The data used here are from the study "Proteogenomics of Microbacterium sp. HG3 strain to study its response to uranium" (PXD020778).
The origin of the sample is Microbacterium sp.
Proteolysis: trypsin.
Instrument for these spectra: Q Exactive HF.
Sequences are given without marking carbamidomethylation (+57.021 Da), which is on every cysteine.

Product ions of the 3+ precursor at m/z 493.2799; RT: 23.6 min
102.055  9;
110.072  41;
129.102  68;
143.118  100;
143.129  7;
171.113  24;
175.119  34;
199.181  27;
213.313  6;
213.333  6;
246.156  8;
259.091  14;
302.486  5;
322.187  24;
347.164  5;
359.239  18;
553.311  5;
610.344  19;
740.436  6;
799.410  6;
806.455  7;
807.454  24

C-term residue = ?
Arginine, symbol R.

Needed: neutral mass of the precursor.
Mass (neutral) 1476.818 Da, computed as (m/z − 1.00728) × 3.

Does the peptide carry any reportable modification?
No modification to report.

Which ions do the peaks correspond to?
175.119 y1, 246.156 y2, 359.239 y3, 553.311 y5, 610.344 y6, 740.436 b6, 199.181 a2, 322.187 int(HIA), 102.055 immonium E, 110.072 immonium H

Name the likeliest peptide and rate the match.
1) LLDRLEQGGHIAR [confident]